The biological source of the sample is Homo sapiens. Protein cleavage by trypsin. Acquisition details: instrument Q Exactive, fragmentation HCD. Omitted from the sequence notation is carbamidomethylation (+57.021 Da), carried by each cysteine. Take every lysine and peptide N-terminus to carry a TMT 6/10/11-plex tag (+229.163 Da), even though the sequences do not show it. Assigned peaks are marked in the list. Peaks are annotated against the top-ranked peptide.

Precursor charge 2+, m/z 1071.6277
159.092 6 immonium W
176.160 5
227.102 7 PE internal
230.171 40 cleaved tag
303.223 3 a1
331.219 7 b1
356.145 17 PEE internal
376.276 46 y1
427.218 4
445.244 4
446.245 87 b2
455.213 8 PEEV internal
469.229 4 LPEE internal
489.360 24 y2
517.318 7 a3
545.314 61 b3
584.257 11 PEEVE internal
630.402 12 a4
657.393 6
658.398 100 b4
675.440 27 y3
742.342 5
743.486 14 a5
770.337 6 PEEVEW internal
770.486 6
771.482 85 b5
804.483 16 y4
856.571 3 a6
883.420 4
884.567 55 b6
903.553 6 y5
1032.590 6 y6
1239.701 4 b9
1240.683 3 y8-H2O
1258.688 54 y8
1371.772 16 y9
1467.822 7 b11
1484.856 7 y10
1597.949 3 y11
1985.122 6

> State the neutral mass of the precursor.
It is 2141.241 Da, since (m/z − 1.00728) × 2 gives that value.

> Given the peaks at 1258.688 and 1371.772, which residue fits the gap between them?
A gap of 113.084 fits leucine or isoleucine (L/I), residue mass 113.084.

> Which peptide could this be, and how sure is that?
TDVLILPEEVEWIK, very high, 99%

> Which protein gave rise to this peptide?
Endoplasmic reticulum aminopeptidase 1 (ERAP1, Q9NZ08), residues 586 to 599.

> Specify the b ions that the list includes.
b1, b2, b3, b4, b5, b6, b9 and b11.